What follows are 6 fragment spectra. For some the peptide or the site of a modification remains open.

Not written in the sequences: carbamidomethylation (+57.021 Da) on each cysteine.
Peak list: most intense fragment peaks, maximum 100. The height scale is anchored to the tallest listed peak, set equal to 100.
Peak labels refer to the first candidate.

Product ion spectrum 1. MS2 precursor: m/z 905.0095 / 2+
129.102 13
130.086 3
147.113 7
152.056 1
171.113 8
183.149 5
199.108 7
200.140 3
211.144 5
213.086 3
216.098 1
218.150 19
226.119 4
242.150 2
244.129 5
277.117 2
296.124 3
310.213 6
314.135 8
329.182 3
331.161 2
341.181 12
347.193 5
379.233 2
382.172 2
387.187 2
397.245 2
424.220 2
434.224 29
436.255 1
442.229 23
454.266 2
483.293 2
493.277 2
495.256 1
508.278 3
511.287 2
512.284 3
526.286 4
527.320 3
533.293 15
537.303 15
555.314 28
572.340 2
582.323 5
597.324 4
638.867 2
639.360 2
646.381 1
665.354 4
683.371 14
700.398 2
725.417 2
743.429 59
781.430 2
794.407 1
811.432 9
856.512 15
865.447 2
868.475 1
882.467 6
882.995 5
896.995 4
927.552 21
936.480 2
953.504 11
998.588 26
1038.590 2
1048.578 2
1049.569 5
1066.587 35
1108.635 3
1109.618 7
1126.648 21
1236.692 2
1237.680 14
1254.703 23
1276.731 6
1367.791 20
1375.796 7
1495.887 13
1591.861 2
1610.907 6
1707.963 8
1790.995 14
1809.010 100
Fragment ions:
m/z 129.102: y1-H2O+
m/z 130.086: y1-NH3+
m/z 147.113: y1+
m/z 171.113: a2+
m/z 183.149: int. LP-CO
m/z 199.108: b2+
m/z 200.140: y2-H2O+
m/z 211.144: int. LP
m/z 213.086: int. PD
m/z 218.150: y2+
m/z 242.150: int. LQ
m/z 244.129: int. DK
m/z 296.124: b3-H2O+
m/z 310.213: int. PIV
m/z 314.135: b3+
m/z 329.182: y3-H2O+
m/z 341.181: int. PDK
m/z 347.193: y3+
m/z 387.187: int. VSEA
m/z 397.245: int. PIVS
m/z 424.220: b4-H2O+
m/z 434.224: y4+
m/z 442.229: b4+
m/z 454.266: int. PDKL
m/z 526.286: int. PIVSE
m/z 527.320: a5+
m/z 533.293: y5+
m/z 537.303: b5-H2O+
m/z 555.314: b5+
m/z 582.323: b11++
m/z 597.324: int. PIVSEA
m/z 638.867: b12++
m/z 646.381: y6+
m/z 683.371: b6+
m/z 725.417: y7-H2O+
m/z 743.429: y7+
m/z 794.407: b7-NH3+
m/z 811.432: b7+
m/z 856.512: y8+
m/z 865.447: b8-NH3+
m/z 882.467: b8+
m/z 927.552: y9+
m/z 936.480: b9-NH3+
m/z 953.504: b9+
m/z 998.588: y10+
m/z 1038.590: a10+
m/z 1048.578: b10-H2O+
m/z 1049.569: b10-NH3+
m/z 1066.587: b10+
m/z 1108.635: y11-H2O+
m/z 1109.618: y11-NH3+
m/z 1126.648: y11+
m/z 1236.692: y12-H2O+
m/z 1237.680: y12-NH3+
m/z 1254.703: y12+
m/z 1276.731: b12+
m/z 1367.791: y13+
m/z 1375.796: b13+
m/z 1495.887: y14+
m/z 1591.861: b15+
m/z 1610.907: y15+
m/z 1707.963: y16+
m/z 1809.010: prec+
Best match: TPDKLQQAALPIVSEAK, probability 0.99
Mods: none
Calculated monoisotopic mass: 1808.0044 Da
Error: +0.0 ppm
Protein match: Chymotrypsinogen B (Ctrb1, Q9CR35)
Neutral mass: 1808.004 Da
Stretches of unproven order: none

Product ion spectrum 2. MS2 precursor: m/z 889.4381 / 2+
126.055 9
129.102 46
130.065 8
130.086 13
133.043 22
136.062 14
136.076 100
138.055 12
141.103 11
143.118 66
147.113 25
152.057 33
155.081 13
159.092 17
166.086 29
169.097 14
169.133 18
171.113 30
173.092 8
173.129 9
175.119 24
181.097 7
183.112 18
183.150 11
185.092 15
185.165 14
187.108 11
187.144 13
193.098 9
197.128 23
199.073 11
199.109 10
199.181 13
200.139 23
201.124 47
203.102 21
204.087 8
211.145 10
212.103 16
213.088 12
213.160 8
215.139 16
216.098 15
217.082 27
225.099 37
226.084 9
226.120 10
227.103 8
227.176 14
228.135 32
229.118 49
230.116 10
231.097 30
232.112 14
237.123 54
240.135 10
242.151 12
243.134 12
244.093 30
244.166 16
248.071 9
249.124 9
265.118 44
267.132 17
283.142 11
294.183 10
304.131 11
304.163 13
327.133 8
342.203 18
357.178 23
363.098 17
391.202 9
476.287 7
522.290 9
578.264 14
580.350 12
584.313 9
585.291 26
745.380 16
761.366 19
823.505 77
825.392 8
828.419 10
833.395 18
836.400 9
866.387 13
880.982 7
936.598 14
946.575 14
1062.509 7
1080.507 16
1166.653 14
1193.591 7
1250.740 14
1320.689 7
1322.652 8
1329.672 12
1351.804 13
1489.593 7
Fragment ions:
m/z 201.124: a2+
m/z 217.082: y2-H2O+
m/z 229.118: b2+
m/z 342.203: b3+
m/z 578.264: y5+
m/z 585.291: b5+
m/z 825.392: b8-NH3+
m/z 828.419: b15-NH3++
m/z 1062.509: y10-H2O+
m/z 1080.507: y10+
m/z 1193.591: y11+
m/z 1322.652: y12+
m/z 1329.672: b12+
Best match: DLLNELGSTKEELTES, probability 0.90
Mods: none
Calculated monoisotopic mass: 1776.8629 Da
Error: -0.7 ppm
Protein match: WD repeat-containing protein 11 (Wdr11, Q8K1X1)
Neutral mass: 1776.862 Da
Stretches of unproven order: D1-L2, G7-E11, L13-S16

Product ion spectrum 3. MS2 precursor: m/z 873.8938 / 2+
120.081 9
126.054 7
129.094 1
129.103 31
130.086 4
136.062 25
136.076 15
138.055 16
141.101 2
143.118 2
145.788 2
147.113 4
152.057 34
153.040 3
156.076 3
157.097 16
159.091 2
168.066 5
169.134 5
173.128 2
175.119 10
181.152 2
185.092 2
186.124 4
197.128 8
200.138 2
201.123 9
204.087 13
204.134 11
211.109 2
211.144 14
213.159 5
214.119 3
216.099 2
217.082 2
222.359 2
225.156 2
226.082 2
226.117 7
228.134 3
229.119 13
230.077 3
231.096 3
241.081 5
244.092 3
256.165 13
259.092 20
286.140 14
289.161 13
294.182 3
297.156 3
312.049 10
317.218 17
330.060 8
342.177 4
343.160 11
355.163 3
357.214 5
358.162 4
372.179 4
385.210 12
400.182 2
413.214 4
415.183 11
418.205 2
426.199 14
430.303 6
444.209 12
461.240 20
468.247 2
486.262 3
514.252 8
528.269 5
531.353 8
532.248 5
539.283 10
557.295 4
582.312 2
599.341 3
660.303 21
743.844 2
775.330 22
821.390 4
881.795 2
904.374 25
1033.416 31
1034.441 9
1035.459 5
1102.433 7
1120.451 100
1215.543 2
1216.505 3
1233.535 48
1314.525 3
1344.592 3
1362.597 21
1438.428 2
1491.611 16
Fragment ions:
m/z 129.103: a2+
m/z 157.097: b2+
m/z 173.128: int. LS-CO
m/z 175.119: y1+
m/z 201.123: int. LS
m/z 211.109: int. VE-H2O
m/z 216.099: int. DQ-CO
m/z 217.082: int. SE
m/z 229.119: int. VE
m/z 231.096: int. EE-CO
m/z 241.081: int. EE-H2O
m/z 244.092: int. DQ
m/z 256.165: b3+
m/z 259.092: int. EE
m/z 286.140: int. GVE
m/z 289.161: y2+
m/z 357.214: a4+
m/z 358.162: int. VEE
m/z 372.179: int. EEL
m/z 385.210: b4+
m/z 415.183: int. GVEE
m/z 418.205: y3+
m/z 514.252: b5+
m/z 532.248: y4+
m/z 660.303: y5+
m/z 775.330: y6+
m/z 904.374: y7+
m/z 1033.416: y8+
m/z 1102.433: y9-H2O+
m/z 1120.451: y9+
m/z 1215.543: b11+
m/z 1216.505: y10-NH3+
m/z 1233.535: y10+
m/z 1491.611: y12+
Best match: VGVEELSEEDQNENR, probability 0.99
Mods: none
Calculated monoisotopic mass: 1745.7704 Da
Error: +1.5 ppm
Protein match: Sodium/hydrogen exchanger 7 (Slc9a7, Q8BLV3)
Neutral mass: 1745.773 Da
Stretches of unproven order: V1-G2

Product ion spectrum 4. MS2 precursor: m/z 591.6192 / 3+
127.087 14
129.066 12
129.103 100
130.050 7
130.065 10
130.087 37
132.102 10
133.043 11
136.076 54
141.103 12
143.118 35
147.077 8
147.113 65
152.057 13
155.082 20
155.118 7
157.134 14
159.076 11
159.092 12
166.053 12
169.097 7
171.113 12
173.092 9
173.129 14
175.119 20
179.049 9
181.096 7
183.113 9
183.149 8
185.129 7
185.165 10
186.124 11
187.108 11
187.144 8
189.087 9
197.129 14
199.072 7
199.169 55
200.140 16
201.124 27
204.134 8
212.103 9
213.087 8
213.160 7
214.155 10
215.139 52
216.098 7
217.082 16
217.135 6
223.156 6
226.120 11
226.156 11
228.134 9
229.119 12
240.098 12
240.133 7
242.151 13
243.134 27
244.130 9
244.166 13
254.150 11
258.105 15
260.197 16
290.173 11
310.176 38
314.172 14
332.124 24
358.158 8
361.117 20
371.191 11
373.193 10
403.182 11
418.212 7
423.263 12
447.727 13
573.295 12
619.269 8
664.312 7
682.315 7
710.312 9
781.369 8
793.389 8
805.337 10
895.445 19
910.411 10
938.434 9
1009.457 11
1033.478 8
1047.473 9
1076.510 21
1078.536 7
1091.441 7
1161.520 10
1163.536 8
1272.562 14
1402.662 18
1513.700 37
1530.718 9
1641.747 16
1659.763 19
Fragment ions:
m/z 129.103: y1-H2O+
m/z 130.087: y1-NH3+
m/z 136.076: immonium Y
m/z 147.077: y2-NH3++
m/z 147.113: y1+
m/z 215.139: a2+
m/z 243.134: b2+
m/z 310.176: y2+
m/z 358.158: int. EDI
m/z 371.191: b3+
m/z 423.263: y3+
m/z 781.369: y6+
m/z 910.411: y7+
m/z 1047.473: y8+
m/z 1161.520: y9+
m/z 1272.562: y10-NH3+
m/z 1402.662: y11+
m/z 1513.700: y12-NH3+
m/z 1530.718: y12+
m/z 1641.747: y13-H2O+
m/z 1659.763: y13+
Best match: IEQLQNHENEDIYK, probability 0.99
Mods: none
Calculated monoisotopic mass: 1771.8377 Da
Error: -1.1 ppm
Protein match: Importin subunit alpha-3 (Kpna4, O35343)
Neutral mass: 1771.836 Da
Stretches of unproven order: L4-Q5, N9-D11

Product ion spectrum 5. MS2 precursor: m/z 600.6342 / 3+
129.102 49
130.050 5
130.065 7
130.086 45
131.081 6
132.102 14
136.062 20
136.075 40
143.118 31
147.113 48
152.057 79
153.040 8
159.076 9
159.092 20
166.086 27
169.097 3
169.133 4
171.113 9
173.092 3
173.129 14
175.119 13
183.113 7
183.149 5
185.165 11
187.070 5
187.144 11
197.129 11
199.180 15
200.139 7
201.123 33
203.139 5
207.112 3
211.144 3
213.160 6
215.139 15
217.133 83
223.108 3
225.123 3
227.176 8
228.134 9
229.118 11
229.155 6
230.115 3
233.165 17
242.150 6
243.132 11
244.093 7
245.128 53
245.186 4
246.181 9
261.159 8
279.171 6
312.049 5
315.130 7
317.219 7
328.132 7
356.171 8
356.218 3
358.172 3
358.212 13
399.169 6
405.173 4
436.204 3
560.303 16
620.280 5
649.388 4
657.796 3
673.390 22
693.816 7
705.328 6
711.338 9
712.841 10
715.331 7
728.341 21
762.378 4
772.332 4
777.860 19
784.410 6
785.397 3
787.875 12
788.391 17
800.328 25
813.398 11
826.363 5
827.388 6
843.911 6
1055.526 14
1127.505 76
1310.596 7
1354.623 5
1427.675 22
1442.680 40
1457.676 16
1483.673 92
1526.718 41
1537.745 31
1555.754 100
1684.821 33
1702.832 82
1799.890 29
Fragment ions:
m/z 129.102: y1-H2O+
m/z 130.086: y1-NH3+
m/z 131.081: y2++
m/z 147.113: y1+
m/z 261.159: y2+
m/z 358.212: y3+
m/z 560.303: y5+
m/z 711.338: b7+
m/z 712.841: b13-H2O++
m/z 827.388: b15++
m/z 1442.680: b13+
m/z 1799.890: prec+
Best match: QPPVSSDLRMETTPNK, probability 0.80; alternatively something unlisted, probability 0.20
Neutral mass: 1798.881 Da

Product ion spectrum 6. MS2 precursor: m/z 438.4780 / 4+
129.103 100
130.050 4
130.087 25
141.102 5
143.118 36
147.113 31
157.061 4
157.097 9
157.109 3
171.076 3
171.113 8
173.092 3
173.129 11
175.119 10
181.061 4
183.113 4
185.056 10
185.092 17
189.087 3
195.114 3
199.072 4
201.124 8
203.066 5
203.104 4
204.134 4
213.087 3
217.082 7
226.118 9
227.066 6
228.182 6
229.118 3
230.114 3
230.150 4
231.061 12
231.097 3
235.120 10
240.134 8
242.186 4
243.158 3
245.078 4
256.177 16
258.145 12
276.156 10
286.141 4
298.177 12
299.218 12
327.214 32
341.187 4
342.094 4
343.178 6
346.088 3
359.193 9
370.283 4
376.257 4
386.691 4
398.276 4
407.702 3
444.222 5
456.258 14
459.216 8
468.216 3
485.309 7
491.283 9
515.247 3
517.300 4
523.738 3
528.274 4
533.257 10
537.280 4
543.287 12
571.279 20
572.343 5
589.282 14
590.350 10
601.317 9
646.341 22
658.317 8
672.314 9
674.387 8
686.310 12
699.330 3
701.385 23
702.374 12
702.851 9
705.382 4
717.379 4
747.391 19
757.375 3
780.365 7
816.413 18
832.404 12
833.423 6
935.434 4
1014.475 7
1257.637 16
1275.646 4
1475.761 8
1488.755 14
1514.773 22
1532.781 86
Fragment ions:
m/z 157.109: y1-H2O+
m/z 175.119: y1+
m/z 242.186: b2+
m/z 444.222: y4-NH3+
m/z 459.216: b7++
m/z 589.282: b9++
m/z 702.851: b11++
m/z 780.365: b6+
m/z 1475.761: b12+
Best match: KIYDMEHIFLNATR, probability 0.65; alternatively something unlisted, probability 0.35
Neutral mass: 1749.883 Da

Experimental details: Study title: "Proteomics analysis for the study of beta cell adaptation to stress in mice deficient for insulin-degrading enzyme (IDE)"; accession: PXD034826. Sample origin: Mus musculus. Digestion of the proteins employed trypsin. What were the spectra measured on? timsTOF. Charge deconvolution was applied to those fragments whose charge was readable.